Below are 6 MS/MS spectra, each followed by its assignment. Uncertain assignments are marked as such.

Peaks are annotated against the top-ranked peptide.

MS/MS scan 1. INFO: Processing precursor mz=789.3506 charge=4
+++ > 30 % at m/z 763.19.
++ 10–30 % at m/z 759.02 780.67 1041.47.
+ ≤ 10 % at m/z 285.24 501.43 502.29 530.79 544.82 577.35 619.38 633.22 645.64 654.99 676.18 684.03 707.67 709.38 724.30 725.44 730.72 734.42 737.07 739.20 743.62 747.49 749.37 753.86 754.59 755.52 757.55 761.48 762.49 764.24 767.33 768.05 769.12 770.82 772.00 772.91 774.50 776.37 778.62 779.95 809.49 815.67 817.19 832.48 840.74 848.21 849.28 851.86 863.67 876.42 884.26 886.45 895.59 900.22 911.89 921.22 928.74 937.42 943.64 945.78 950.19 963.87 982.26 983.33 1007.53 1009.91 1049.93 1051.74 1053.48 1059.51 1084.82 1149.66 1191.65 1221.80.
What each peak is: no ion series assigned
Candidate: no confident match
Observed mass: 3153.373 Da

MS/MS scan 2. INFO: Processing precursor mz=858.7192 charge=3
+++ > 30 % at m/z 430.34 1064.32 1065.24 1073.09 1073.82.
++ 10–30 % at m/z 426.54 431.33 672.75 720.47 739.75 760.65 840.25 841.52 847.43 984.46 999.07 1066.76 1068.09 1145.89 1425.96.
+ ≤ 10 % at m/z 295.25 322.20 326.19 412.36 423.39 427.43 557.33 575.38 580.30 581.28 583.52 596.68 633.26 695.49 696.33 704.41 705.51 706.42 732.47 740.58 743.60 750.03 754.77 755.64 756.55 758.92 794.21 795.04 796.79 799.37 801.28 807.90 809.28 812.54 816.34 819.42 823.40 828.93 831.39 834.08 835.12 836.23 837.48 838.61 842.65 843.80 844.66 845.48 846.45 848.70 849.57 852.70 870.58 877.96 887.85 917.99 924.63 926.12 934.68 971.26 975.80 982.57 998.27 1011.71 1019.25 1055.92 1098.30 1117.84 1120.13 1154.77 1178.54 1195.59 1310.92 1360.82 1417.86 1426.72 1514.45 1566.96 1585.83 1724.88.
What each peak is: y4 (430.34); y8 (852.70); y13++ (739.75); y17++ (998.27); y18++ (1066.76); b6 (580.30); b9 (982.57); b11 (1195.59); b12 (1310.92); b13 (1425.96); b14 (1585.83); b19++ (1073.09); y4-H2O (412.36); b19-H2O++ (1064.32); a8 (841.52); y4 iso1 (431.33)
Candidate: GTQGVHC[Carbamidomethyl]EINVDDC[Carbamidomethyl]HPPLDPASR
Est. probability: 99%
Other candidates: none
Matched intensity: 35%
Bonds covered: 10 of 22
Source protein: Neurogenic locus notch homolog protein 1 (Notch1, Q01705)
Protein's organism: Mus musculus
Observed mass: 2573.136 Da

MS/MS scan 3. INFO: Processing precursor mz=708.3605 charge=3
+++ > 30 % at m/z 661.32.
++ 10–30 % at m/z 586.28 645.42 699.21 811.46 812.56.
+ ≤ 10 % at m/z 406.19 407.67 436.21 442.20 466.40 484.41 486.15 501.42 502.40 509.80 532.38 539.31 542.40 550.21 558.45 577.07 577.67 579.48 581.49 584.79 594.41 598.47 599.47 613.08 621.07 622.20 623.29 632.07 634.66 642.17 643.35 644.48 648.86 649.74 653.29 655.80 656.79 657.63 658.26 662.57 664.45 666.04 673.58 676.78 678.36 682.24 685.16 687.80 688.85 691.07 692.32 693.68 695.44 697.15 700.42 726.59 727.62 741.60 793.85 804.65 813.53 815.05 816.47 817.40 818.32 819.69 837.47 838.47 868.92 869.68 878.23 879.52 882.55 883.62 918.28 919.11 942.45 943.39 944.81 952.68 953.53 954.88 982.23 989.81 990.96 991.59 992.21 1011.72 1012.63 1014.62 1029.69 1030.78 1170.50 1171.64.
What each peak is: no ion series assigned
Candidate: no reliable match
Observed mass: 2122.060 Da

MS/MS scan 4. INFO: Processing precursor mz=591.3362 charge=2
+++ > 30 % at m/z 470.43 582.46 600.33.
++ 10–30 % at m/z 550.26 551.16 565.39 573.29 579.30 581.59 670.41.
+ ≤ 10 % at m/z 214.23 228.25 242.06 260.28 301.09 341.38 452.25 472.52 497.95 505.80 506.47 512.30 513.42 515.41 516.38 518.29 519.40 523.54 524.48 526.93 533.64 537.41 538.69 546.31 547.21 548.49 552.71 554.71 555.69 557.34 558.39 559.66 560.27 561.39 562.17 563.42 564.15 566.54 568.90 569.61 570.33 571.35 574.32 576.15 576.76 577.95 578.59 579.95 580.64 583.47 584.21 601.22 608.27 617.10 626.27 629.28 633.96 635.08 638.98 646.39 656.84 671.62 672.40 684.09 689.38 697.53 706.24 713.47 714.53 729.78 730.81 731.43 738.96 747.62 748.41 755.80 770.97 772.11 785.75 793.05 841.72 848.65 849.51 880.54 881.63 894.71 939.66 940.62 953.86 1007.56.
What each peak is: y4 (515.41); y8 (940.62); b2 (242.06); b9 (1007.56); precursor-H2O++ (582.46)
Candidate: [Acetyl]-AQPNLTVLQR
Est. probability: 80%
Other candidates: none
Observed mass: 1180.658 Da

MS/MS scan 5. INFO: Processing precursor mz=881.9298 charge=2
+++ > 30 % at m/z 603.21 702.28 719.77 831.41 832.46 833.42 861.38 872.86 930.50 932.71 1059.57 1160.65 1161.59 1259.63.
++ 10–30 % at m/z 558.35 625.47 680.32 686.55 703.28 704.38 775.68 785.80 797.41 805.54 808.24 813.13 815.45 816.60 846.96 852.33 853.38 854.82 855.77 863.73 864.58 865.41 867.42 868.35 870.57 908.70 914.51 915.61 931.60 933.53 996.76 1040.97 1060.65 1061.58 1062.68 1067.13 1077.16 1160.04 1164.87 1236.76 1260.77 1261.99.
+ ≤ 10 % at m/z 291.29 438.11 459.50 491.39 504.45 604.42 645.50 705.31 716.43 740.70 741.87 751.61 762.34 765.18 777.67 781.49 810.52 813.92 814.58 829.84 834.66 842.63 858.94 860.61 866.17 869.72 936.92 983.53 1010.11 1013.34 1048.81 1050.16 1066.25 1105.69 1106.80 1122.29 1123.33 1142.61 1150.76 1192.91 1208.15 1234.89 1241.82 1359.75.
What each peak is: no ion series assigned
Candidate: no reliable match
Observed mass: 1761.845 Da

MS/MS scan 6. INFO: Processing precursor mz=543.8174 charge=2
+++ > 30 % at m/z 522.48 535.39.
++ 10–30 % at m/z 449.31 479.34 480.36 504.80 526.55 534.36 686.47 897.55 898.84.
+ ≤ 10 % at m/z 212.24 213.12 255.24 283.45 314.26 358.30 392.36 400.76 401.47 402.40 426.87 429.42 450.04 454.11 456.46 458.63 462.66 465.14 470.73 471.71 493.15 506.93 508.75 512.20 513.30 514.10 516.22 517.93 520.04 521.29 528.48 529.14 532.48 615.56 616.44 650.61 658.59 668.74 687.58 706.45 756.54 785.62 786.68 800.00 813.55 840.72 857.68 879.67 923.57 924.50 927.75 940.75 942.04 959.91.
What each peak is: no ion series assigned
Candidate: no reliable match
Observed mass: 1085.620 Da

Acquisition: The sample is from Mus musculus. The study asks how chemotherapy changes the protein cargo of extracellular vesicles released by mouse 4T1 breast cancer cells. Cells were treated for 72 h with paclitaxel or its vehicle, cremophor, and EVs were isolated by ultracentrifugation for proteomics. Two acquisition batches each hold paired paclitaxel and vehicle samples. The experiment used LTQ Orbitrap Elite as its mass spectrometer. Low-resolution MS/MS; allow 0.5 m/z on fragment masses.